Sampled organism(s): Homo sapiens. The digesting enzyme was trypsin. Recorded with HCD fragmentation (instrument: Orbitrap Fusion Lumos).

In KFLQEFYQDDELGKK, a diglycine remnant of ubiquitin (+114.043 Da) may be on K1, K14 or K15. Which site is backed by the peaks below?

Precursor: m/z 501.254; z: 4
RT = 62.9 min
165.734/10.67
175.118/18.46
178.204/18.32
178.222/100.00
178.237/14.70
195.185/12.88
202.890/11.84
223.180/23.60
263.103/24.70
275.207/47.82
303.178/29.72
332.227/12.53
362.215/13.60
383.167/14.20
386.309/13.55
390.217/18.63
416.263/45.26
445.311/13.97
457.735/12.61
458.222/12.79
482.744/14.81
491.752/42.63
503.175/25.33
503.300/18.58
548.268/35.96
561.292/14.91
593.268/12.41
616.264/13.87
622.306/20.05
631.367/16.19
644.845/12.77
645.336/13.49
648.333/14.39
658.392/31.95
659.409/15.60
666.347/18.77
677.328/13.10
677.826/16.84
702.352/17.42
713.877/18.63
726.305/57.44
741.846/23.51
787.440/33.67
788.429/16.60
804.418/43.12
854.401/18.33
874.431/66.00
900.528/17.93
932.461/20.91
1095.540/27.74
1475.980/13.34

The site is K1: K[+114.0429]FLQEFYQDDELGKK. Agreement with y2 at 275.207, y9++ at 548.268 and y7 at 804.418 is found for K1 but not for K14. Ion evidence (y2 at 275.207, y9++ at 548.268 and y7 at 804.418) fits K1, not K15.

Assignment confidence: 99%
Interpreted peaks: 275.207 [y2]; 332.227 [y3]; 362.215 [a2]; 390.217 [b2]; 445.311 [y4]; 457.735 [y8-H2O++]; 458.222 [y8-NH3++]; 503.300 [b3]; 548.268 [y9++]; 631.367 [b4]; 677.328 [y11-H2O++]; 677.826 [y11-H2O++ isotope]; 741.846 [y12-NH3++]; 804.418 [y7]; 932.461 [y8]; 1095.540 [y9]